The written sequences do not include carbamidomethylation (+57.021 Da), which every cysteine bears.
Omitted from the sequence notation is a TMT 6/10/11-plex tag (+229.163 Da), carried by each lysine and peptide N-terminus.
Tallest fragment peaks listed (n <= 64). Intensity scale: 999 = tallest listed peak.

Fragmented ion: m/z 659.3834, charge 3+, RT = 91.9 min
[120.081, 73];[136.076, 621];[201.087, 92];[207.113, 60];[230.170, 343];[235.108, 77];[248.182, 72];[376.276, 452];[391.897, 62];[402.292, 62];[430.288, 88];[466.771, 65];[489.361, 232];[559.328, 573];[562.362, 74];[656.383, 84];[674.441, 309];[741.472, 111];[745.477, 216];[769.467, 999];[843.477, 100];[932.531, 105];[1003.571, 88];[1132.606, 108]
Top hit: SLEPIYAEVAGQLK
Est. probability: 99%
Could also be: -
Mods: only the fixed ones
Elemental formula: C85[13C]8H152N18[15N]2O26
Calculated monoisotopic mass: 1975.1396 Da
Backbone bonds with an ion: 11 of 13
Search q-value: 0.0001
From protein: Protein disulfide-isomerase A2 isoform X1 (pdia2, A0AC58HIL2)
Location: 90-103
Peaks accounted for: 136.076 Y immonium; 201.087 internal-AE; 207.113 internal-YA-CO; 230.170 tag ion; 235.108 internal-YA; 376.276 y1; 402.292 a2; 430.288 b2; 489.361 y2; 559.328 b3; 656.383 b4; 674.441 y4; 741.472 a5; 745.477 y5; 769.467 b5; 932.531 b6; 1003.571 b7; 1132.606 b8

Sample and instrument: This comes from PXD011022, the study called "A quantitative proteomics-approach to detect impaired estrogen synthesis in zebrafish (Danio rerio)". Source species: Danio rerio. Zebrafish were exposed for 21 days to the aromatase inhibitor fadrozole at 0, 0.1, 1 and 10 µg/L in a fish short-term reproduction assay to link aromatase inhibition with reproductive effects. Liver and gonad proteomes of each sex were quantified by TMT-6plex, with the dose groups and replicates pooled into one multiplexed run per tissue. Digest: trypsin. The data come from Q Exactive.